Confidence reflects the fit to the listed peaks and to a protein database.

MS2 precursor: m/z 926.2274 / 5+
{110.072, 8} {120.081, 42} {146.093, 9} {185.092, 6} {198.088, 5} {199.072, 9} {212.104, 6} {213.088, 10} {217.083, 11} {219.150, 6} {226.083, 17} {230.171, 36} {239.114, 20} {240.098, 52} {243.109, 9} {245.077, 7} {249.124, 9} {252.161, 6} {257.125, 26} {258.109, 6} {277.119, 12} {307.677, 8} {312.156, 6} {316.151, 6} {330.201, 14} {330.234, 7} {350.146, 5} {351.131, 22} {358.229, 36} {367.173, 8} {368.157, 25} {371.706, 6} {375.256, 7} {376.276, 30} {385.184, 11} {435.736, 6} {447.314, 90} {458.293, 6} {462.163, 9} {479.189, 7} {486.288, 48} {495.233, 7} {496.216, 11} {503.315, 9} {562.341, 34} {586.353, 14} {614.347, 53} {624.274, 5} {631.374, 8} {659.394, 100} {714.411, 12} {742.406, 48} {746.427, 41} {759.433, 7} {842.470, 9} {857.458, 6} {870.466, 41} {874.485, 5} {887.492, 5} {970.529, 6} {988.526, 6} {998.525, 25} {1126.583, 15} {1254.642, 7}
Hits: no reliable match

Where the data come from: Species sampled: Mus musculus. Islet proteins digested, TMT labeled, sequential TiO2 enrichment of phosphopeptides and formerly sialylated N-linked glycopeptides; LC-MS/MS on Orbitrap Fusion Lumos and Q Exactive HF. Recorded for this sample: strain: C57BL/6J; material: pancreatic islets.